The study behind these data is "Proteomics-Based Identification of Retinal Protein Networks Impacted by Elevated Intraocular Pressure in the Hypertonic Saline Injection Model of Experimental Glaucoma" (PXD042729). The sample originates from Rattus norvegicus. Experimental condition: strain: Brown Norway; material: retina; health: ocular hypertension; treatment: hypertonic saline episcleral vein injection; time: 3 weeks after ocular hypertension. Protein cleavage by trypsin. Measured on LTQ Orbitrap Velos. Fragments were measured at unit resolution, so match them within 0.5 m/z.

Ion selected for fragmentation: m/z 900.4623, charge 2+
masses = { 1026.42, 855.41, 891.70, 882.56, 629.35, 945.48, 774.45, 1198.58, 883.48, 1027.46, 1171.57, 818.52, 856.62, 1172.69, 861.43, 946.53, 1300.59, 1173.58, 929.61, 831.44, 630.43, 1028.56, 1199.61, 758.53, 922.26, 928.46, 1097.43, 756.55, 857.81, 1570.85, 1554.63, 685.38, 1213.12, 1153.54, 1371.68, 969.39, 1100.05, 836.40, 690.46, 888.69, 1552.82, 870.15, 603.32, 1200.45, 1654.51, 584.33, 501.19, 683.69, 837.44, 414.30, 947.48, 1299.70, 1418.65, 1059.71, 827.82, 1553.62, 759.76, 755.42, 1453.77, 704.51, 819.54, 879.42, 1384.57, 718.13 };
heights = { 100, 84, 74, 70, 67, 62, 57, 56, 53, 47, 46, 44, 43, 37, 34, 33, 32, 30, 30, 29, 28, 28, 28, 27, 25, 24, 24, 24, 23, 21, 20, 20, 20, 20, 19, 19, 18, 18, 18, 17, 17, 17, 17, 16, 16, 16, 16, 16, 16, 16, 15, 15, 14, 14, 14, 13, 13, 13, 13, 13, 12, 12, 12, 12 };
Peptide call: KTEAATTAGNPEPNAVTK
Match confidence: 99%
Elemental formula: C75H126N22O29
Calculated mass: 1798.9061 Da
Cleavages seen: 12 of 17
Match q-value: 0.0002
Taxon: Rattus norvegicus
Residues the ladder does not order: E3-A5, P13-A15, T17-K18
Fragment matches: b5 at 501.19, b6-H2O at 584.33, y6 at 629.35, y6 isotope at 630.43, b7-H2O at 685.38, y7 at 758.53, b8 at 774.45, b9 at 831.44, y17 2+ at 836.40, y8 at 855.41, p-H2O 2+ at 891.70, b10-NH3 at 928.46, b10 at 945.48, b10 isotope at 946.53, y9 at 969.39, y10 at 1026.42, y10 isotope at 1027.46, y11 at 1097.43, b12-H2O at 1153.54, b12 at 1171.57, b12 isotope at 1172.69, y12 at 1198.58, y12 isotope at 1199.61, y13 at 1299.70, b15 at 1453.77, b16 at 1552.82, y16 at 1570.85